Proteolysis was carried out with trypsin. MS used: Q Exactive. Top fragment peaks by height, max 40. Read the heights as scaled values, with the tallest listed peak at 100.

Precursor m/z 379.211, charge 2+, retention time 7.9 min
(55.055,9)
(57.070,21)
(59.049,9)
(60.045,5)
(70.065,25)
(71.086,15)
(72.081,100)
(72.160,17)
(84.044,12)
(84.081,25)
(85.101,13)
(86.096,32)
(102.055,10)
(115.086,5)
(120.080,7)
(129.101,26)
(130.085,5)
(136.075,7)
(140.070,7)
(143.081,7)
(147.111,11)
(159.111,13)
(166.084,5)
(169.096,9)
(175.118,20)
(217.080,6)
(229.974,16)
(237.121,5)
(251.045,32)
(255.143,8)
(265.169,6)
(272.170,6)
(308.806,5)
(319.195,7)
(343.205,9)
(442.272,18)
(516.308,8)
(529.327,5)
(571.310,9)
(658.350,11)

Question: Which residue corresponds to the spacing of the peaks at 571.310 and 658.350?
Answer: The spacing comes out at 87.040. That corresponds to serine (S), residue mass 87.032.

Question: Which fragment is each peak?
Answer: immonium S at 60.045; immonium P at 70.065; immonium V at 72.081; immonium E-H2O at 84.044; immonium E at 102.055; a2 at 159.111; b2-H2O at 169.096; y1 at 175.118; int(SE) at 217.080; y2-NH3 at 255.143; y2 at 272.170; y3 at 343.205; y4 at 442.272; y5 at 571.310; y6 at 658.350

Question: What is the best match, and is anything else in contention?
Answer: VSEVAPR 0.99

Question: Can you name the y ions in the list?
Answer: y1, y2, y3, y4, y5 and y6.

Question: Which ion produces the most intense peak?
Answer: The ion immonium V accounts for m/z 72.081: the immonium ion of valine.

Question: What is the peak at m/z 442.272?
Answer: That peak, m/z 442.272, is y4: the last 4 residues (VAPR), charge 1+.